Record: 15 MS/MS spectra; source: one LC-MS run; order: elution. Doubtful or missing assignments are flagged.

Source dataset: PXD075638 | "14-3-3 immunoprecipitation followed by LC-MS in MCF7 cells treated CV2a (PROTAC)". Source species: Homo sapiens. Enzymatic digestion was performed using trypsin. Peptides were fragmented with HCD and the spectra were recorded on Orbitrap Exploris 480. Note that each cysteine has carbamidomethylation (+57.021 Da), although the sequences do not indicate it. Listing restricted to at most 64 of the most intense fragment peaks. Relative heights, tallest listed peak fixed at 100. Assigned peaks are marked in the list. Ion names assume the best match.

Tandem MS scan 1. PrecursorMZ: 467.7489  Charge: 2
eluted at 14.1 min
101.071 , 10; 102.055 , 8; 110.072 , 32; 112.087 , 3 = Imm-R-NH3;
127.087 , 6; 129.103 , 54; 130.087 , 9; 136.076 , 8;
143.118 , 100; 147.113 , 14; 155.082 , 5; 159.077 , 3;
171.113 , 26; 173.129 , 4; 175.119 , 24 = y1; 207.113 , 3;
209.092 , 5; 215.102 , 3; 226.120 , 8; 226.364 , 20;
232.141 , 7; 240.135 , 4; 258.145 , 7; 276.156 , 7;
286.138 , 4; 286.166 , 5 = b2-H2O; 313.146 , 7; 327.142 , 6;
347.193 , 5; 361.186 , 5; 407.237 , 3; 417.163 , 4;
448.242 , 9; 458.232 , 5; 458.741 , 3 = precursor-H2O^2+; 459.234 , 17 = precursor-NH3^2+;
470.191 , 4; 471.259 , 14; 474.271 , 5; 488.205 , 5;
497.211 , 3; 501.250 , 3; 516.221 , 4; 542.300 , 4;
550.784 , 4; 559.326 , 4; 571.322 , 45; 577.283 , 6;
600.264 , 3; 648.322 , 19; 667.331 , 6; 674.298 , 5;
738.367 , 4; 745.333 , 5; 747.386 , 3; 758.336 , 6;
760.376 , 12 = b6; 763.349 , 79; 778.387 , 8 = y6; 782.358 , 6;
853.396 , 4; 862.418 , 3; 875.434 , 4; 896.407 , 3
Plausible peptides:
  RFNINDR - toss-up
  SVVSDEGLK with an M+1 precursor - long shot
Another sequence also explains some of the peaks.
Looks chimeric with: AVDAETAEK/2 at m/z 467.23, with y1 at 147.113; b2 at 171.113; y2 at 276.156; b3 at 286.138; y3 at 347.193; y4 at 448.242; y5 at 577.283; y6 at 648.322; y7 at 763.349; y8 at 862.418

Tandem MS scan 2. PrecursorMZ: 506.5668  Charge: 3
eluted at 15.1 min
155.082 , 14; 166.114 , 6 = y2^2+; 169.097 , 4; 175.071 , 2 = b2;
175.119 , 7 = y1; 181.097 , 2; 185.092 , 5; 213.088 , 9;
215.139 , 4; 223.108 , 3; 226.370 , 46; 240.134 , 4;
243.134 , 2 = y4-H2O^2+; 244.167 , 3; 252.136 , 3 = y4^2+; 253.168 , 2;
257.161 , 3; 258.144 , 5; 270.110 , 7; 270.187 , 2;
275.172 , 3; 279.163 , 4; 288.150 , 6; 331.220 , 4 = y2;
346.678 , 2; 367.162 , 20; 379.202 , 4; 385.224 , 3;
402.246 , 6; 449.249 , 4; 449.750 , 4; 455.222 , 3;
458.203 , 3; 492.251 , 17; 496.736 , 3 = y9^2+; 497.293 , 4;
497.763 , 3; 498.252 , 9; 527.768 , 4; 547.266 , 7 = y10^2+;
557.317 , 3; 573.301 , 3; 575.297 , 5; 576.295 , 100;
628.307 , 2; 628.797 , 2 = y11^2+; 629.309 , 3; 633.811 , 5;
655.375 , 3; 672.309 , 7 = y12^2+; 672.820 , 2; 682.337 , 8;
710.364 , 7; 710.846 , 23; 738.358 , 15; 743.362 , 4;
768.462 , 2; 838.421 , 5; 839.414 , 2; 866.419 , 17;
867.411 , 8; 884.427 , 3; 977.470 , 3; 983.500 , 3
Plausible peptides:
  SSSYTSISSDDGRR - very likely
Precursor mass error: +2.1 ppm
Backbone bonds with an ion: 7 of 13
From protein: NK-tumor recognition protein (NKTR, P30414)
Position in protein: 741-754

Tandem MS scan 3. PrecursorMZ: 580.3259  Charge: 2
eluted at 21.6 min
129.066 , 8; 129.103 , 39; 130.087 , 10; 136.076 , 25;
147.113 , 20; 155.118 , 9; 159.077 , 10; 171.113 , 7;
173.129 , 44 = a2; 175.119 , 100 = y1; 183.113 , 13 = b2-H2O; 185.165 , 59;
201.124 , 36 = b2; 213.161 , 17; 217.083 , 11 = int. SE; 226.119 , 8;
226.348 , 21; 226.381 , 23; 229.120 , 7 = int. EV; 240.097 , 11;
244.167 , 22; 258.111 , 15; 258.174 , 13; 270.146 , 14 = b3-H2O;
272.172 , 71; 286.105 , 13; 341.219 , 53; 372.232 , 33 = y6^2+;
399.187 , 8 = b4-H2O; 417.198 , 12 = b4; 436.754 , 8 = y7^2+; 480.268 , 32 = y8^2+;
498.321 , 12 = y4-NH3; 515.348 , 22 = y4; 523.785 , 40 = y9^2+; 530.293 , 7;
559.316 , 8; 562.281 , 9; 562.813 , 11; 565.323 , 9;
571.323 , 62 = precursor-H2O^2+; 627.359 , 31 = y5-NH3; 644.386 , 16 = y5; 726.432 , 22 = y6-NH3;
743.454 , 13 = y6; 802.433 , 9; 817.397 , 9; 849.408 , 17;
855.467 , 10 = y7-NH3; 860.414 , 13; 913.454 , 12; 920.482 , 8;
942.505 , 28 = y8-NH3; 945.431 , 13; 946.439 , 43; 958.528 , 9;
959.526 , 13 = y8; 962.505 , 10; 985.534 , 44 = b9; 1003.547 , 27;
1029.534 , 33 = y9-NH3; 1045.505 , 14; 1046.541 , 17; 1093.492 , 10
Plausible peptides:
  LSSEVEALRR - near certain
Precursor mass error: +1.3 ppm
Backbone bonds with an ion: 7 of 9
From protein: Desmoplakin (DSP, P15924)
Position in protein: 1657-1666

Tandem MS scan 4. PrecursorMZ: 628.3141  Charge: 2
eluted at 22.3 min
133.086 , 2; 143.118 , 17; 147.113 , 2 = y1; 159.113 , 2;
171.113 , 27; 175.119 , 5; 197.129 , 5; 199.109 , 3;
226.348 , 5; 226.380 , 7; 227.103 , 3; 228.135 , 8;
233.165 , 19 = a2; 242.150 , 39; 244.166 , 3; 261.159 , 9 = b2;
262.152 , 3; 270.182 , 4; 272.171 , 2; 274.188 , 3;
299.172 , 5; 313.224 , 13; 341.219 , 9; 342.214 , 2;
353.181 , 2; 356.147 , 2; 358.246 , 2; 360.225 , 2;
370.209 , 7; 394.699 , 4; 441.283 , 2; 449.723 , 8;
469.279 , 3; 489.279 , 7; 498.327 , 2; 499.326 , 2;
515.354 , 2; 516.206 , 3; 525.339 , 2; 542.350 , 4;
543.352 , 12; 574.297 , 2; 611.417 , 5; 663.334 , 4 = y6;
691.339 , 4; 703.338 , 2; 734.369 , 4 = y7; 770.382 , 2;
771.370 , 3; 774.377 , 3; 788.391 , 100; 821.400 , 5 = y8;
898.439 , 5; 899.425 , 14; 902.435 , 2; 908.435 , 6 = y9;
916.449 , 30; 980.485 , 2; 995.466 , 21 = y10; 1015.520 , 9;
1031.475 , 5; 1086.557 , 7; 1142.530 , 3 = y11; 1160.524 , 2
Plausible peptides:
  LFSSSASSNEVK - very likely
Precursor mass error: +3.5 ppm
Backbone bonds with an ion: 7 of 11
From protein: Uncharacterized protein KIAA1671 (KIAA1671, Q9BY89)
Position in protein: 514-525

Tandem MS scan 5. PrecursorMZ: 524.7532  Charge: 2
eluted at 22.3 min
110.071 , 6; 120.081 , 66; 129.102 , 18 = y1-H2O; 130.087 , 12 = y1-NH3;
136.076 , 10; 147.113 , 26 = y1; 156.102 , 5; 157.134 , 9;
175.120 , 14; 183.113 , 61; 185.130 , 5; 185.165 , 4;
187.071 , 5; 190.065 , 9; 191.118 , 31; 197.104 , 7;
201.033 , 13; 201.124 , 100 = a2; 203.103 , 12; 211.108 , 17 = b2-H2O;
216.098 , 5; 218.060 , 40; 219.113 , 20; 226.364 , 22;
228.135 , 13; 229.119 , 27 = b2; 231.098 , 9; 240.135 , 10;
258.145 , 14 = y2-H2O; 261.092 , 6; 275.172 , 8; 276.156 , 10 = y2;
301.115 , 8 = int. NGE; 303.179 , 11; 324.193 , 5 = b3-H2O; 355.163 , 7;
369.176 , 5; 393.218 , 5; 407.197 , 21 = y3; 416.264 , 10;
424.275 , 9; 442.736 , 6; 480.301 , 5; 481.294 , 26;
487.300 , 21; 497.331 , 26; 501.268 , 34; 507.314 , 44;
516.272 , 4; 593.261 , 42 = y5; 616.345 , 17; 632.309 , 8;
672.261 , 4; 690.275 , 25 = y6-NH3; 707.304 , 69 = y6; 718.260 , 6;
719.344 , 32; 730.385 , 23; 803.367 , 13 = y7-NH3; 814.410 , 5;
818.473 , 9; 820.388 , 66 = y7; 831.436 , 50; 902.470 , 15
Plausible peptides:
  EVLNGEMEK - near certain
Precursor mass error: +1.1 ppm
Backbone bonds with an ion: 6 of 8
From protein: Ataxin-1 (ATXN1, P54253)
Position in protein: 322-330
Looks chimeric with: FATNEAIQR/2 at m/z 525.27, with y1 at 175.120; b2 at 219.113; y2 at 303.179; y3 at 416.264; y4 at 487.300; y5 at 616.345; y6 at 730.385; y7 at 831.436; y8 at 902.470

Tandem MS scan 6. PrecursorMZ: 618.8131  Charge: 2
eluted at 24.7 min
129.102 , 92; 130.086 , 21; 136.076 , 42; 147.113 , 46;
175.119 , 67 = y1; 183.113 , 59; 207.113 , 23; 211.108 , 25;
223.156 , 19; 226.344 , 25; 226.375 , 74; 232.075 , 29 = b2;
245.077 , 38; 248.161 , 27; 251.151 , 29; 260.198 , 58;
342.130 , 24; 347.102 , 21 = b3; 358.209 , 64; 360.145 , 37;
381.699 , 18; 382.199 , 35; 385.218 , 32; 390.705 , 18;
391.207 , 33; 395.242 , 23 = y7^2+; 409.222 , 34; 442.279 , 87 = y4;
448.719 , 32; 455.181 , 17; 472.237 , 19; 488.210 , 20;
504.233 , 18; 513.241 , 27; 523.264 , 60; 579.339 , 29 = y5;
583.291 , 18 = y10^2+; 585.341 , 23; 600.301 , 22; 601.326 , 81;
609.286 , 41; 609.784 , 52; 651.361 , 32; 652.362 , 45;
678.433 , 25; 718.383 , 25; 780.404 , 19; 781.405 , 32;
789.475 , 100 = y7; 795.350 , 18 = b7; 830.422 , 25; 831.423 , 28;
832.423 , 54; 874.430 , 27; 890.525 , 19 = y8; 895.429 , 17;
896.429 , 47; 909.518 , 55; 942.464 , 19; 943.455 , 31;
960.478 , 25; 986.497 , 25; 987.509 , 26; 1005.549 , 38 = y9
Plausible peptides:
  ACDTPLHPLGR - near certain
Precursor mass error: +2.9 ppm
Backbone bonds with an ion: 7 of 10
From protein: Alsin (ALS2, Q96Q42)
Position in protein: 1375-1385

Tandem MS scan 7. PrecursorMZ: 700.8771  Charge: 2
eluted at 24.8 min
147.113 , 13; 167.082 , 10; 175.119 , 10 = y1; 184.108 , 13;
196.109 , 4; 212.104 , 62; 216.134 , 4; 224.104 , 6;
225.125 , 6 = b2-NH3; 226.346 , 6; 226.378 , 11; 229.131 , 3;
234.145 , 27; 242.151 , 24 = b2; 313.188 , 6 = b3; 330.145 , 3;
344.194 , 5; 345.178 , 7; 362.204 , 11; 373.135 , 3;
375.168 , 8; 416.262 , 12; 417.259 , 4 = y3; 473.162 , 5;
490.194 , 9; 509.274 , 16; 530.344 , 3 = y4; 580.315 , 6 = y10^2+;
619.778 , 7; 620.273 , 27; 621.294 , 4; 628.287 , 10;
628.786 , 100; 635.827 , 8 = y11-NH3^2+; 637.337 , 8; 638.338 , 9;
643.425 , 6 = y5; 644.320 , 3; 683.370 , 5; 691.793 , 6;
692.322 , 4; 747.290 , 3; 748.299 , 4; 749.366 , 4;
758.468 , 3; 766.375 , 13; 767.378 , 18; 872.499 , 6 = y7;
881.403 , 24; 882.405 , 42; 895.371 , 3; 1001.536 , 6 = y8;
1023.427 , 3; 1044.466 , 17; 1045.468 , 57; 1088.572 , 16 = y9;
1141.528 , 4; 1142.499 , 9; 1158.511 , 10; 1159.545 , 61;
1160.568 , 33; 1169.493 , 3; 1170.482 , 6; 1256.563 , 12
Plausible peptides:
  LQASENDLLNKR - very likely
Precursor mass error: -1.6 ppm
Backbone bonds with an ion: 8 of 11
From protein: TBC1 domain family member 1 (TBC1D1, Q86TI0)
Position in protein: 744-755

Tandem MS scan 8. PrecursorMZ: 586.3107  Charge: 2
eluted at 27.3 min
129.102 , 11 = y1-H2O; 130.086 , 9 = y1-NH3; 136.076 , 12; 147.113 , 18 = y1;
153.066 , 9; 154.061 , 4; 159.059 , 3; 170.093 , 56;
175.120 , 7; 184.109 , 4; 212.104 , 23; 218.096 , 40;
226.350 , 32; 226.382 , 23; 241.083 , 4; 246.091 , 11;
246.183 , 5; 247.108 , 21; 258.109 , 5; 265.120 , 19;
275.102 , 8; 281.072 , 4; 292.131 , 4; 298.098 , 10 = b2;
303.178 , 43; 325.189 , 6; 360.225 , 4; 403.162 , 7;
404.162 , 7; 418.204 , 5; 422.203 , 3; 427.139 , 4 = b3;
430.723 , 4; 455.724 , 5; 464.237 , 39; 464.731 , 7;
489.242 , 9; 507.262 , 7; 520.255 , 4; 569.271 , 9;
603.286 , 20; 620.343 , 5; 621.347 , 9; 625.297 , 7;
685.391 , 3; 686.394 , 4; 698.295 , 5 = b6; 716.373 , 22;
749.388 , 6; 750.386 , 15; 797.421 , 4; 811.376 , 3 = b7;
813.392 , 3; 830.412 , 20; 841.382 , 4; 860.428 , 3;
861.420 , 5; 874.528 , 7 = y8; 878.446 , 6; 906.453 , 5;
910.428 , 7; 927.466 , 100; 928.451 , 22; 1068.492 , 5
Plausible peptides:
  CHETGLLTIK - very likely
Precursor mass error: +0.1 ppm
Backbone bonds with an ion: 5 of 9
From protein: Rapamycin-insensitive companion of mTOR (RICTOR, Q6R327)
Position in protein: 1631-1640
Looks chimeric with: EYQELM(+15.99)NVK/2 at m/z 585.28, with y2 at 246.183; y3 at 360.225; y4 at 507.262; y5 at 620.343; y6 at 749.388

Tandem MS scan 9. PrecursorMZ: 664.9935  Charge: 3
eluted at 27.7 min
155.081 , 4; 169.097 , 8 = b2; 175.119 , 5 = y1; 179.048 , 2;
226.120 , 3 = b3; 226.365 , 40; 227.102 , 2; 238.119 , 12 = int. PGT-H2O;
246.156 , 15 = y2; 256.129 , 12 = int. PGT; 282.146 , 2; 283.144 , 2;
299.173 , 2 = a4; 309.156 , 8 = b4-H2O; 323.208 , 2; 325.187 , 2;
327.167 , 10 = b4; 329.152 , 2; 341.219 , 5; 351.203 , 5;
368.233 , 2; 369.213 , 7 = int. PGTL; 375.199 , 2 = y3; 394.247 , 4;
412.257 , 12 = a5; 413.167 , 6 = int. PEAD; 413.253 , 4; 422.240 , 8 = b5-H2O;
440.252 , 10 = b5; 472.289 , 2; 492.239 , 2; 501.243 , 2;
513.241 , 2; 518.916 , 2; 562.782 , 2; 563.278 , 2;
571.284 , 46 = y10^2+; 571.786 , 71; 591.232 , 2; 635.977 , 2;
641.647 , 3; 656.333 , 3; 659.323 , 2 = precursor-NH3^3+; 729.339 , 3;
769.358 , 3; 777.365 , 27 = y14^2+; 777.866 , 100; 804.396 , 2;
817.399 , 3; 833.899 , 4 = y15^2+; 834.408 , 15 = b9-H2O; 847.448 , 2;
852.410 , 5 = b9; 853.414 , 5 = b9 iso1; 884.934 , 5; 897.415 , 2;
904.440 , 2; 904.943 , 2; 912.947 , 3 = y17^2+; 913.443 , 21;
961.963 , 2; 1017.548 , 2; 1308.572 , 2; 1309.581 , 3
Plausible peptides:
  APGTLPEADPSARPEEEAR - very likely
Precursor mass error: +1.9 ppm
Backbone bonds with an ion: 8 of 18
From protein: NEDD4-binding protein 3 (N4BP3, O15049)
Position in protein: 349-367

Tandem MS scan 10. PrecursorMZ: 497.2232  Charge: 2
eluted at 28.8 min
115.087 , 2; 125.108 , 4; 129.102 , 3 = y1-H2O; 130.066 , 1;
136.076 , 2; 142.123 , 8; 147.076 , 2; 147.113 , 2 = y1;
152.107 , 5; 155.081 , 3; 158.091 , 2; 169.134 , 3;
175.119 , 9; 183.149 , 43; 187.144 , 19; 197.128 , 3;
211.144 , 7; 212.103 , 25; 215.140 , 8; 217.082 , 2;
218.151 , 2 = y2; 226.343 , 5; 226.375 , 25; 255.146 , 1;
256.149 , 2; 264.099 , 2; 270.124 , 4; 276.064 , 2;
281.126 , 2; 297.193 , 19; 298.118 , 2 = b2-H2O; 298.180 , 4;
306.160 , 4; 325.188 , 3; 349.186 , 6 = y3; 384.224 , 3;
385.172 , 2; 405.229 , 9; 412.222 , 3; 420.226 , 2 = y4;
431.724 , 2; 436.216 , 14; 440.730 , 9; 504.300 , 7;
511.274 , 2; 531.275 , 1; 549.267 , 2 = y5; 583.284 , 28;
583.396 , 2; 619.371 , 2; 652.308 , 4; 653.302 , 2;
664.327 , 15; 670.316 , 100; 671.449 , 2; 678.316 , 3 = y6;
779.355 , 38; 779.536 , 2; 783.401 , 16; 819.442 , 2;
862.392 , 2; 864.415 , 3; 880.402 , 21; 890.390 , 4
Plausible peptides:
  EWEEAMAK - very likely
Precursor mass error: +4.5 ppm
Backbone bonds with an ion: 6 of 7
From protein: LIM domain only protein 7 (LMO7, Q8WWI1)
Position in protein: 1103-1110
Looks chimeric with: GGPISFSSSR/2 at m/z 497.75, with y1 at 175.119; b3 at 212.103; b4 at 325.188; y4 at 436.216; y5 at 583.284; y6 at 670.316; y7 at 783.401

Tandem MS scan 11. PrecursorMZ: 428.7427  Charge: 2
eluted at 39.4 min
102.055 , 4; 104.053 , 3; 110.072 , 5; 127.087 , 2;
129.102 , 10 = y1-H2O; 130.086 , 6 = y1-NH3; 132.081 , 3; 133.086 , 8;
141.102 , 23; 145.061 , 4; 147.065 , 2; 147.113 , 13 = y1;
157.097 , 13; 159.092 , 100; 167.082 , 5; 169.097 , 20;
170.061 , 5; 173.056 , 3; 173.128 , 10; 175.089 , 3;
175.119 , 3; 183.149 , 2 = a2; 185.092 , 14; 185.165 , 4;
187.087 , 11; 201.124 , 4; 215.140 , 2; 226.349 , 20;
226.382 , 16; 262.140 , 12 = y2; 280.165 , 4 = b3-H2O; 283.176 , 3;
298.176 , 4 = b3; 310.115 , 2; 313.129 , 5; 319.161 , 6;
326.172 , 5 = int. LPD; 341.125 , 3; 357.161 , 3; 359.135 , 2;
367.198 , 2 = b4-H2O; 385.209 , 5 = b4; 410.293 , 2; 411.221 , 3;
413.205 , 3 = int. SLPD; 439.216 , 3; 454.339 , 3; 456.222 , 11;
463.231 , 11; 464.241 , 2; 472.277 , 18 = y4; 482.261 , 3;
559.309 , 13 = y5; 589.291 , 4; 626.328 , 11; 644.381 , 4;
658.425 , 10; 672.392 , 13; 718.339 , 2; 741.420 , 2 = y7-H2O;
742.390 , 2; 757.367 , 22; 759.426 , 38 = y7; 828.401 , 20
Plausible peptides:
  PLSSLPDK - likely
Looks chimeric with: DGWPAMGIHGDK/3 at m/z 428.53, with b2 at 173.056; y3 at 319.161; b3 at 359.135; y4 at 456.222; y6 at 626.328; y7 at 757.367; y8 at 828.401

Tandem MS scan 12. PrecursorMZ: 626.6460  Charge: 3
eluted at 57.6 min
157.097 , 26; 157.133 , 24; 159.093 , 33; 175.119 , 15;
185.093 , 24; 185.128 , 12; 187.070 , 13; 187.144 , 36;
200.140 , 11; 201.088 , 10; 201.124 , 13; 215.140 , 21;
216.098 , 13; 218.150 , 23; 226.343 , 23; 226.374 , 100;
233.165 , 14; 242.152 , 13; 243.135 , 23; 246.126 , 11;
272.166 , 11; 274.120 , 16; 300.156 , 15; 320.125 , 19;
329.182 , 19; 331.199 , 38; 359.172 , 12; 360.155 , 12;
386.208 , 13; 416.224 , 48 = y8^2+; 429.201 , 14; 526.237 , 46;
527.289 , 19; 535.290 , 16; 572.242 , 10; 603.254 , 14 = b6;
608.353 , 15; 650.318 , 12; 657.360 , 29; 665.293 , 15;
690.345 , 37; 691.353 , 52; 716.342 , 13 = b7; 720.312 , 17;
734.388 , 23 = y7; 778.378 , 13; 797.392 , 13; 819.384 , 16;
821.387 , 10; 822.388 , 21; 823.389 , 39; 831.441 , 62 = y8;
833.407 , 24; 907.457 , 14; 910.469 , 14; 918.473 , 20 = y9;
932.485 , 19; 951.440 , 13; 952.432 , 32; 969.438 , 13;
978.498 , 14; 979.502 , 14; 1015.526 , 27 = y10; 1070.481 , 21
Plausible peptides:
  AASQNMIFPSPGSCAVLK - very likely
Precursor mass error: -0.7 ppm
Backbone bonds with an ion: 6 of 17
From protein: E3 ubiquitin-protein ligase MYCBP2 (MYCBP2, O75592)
Position in protein: 3177-3194
Looks chimeric with: ADIEMPFDPSK/2 at m/z 625.29, with b2 at 187.070; b3 at 300.156; y3 at 331.199; b4 at 429.201; y6 at 690.345; y7 at 821.387

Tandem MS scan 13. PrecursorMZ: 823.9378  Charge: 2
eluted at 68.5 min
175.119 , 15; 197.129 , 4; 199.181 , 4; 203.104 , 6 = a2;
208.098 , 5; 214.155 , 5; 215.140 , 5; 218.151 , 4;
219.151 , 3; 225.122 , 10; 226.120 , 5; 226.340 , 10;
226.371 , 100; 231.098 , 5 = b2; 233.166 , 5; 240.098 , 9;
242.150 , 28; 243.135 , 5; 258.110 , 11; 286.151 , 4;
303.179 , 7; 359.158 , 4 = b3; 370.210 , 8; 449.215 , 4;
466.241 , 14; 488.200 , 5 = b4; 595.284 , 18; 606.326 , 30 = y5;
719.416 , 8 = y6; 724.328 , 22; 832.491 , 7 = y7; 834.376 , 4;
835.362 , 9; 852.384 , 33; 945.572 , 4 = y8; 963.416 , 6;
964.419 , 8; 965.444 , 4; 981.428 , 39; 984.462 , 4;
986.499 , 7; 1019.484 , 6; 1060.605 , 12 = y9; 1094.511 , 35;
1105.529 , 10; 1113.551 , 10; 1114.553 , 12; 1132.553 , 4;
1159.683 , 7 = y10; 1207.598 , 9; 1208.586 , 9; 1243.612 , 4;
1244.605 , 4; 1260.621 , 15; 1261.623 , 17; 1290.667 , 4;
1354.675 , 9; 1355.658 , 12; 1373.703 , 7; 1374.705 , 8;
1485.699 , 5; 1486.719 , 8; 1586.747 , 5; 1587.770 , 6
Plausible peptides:
  TEQEVDIILPQFSK - very likely
Precursor mass error: +2.9 ppm
Backbone bonds with an ion: 8 of 13
From protein: Rhophilin-2 (RHPN2, Q8IUC4)
Position in protein: 476-489
Looks chimeric with: LQQLFNHTMFILEQEEYQR/3 at m/z 823.07, with y1 at 175.119; b2 at 242.150; y2 at 303.179; b3 at 370.210; y3 at 466.241; y4 at 595.284; y5 at 724.328; y6 at 852.384; y7 at 981.428; y8 at 1094.511; b9 at 1113.551; y9 at 1207.598; b10 at 1260.621; y10 at 1354.675; b11 at 1373.703; y11 at 1485.699; y12 at 1586.747

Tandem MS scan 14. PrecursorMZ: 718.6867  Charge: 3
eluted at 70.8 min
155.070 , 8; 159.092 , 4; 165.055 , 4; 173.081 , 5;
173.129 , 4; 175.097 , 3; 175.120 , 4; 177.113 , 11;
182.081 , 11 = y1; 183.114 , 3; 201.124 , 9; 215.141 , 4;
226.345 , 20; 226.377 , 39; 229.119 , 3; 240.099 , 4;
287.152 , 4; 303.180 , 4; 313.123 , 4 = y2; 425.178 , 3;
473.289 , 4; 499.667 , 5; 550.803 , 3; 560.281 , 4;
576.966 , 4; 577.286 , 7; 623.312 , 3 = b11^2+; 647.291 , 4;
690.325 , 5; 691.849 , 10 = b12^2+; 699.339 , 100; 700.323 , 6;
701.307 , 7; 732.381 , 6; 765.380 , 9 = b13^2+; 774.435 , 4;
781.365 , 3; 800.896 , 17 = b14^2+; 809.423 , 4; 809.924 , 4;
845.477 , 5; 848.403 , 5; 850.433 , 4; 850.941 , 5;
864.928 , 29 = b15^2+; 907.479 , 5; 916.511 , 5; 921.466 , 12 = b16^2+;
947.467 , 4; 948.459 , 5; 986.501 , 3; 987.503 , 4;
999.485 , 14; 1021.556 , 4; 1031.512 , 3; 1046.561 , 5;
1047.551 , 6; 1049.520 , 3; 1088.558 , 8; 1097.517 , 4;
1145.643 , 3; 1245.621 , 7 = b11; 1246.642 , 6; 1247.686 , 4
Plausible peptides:
  (-17.03)-QRPSAEELLTHHFAQLMY - very likely
Precursor mass error: +0.9 ppm
Backbone bonds with an ion: 7 of 17
From protein: Mitogen-activated protein kinase kinase kinase 3 (MAP3K3, Q99759)
Position in protein: 609-626

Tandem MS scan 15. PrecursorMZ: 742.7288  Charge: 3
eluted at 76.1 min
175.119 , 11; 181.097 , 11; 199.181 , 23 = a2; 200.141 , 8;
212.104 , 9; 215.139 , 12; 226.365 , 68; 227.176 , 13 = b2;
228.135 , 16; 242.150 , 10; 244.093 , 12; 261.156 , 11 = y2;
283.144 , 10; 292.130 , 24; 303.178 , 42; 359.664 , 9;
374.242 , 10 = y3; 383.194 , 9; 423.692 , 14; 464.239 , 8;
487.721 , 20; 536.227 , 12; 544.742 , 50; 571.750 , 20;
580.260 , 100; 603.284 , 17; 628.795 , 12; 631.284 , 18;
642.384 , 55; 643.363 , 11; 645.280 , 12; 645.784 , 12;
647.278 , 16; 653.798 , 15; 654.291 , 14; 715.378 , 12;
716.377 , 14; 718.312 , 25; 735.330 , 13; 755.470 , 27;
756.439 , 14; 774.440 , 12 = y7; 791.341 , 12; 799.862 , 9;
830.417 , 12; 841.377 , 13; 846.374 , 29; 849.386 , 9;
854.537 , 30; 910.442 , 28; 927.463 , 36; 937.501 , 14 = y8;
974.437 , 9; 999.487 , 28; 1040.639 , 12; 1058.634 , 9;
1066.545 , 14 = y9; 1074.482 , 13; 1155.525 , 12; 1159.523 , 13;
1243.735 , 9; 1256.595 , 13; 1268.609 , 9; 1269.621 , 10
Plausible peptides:
  LINSSQLLYQEYSDVVLNK - very likely
Precursor mass error: +3.0 ppm
Backbone bonds with an ion: 6 of 18
From protein: Rho guanine nucleotide exchange factor 5 (ARHGEF5, Q12774)
Position in protein: 1089-1107